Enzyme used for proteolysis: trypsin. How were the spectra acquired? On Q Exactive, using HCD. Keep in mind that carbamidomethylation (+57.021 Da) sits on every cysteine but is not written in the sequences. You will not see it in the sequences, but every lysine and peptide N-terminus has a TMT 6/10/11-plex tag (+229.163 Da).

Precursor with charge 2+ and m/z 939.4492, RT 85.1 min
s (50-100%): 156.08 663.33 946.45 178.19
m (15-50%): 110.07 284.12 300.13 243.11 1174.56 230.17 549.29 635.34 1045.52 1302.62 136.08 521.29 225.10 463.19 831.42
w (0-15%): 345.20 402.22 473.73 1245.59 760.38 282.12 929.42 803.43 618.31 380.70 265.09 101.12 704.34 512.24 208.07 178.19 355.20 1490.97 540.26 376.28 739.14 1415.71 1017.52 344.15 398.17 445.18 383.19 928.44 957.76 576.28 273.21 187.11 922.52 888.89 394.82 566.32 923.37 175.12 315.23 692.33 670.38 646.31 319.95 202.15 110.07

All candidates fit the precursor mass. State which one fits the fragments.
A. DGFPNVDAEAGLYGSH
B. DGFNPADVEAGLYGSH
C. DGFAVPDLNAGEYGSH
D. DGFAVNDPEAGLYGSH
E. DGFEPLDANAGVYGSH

It's B: DGFNPADVEAGLYGSH.

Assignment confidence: 0.99
Identified fragments: {"156.08": "y(1)", "663.33": "b(4)", "946.45": "b(7)", "110.07": "imm(H)", "284.12": "int. PAD", "300.13": "y(3)", "243.11": "y(2)", "1174.56": "b(9)", "230.17": "whole tag", "549.29": "b(3)", "635.34": "a(4)", "1045.52": "b(8)", "1302.62": "b(11)", "136.08": "imm(Y)", "521.29": "a(3)", "225.10": "y(2)-H2O", "463.19": "y(4)", "831.42": "b(6)", "345.20": "b(1)", "402.22": "b(2)", "1245.59": "b(10)", "760.38": "b(5)", "282.12": "y(3)-H2O", "929.42": "b(7)-NH3", "803.43": "a(6)", "704.34": "y(7)", "512.24": "int. PADVE", "1415.71": "b(12)", "1017.52": "a(8)", "344.15": "int. DVE", "398.17": "int. NPAD", "445.18": "y(4)-H2O", "383.19": "int. PADV", "928.44": "b(7)-H2O", "576.28": "y(5)", "646.31": "b(4)-NH3"}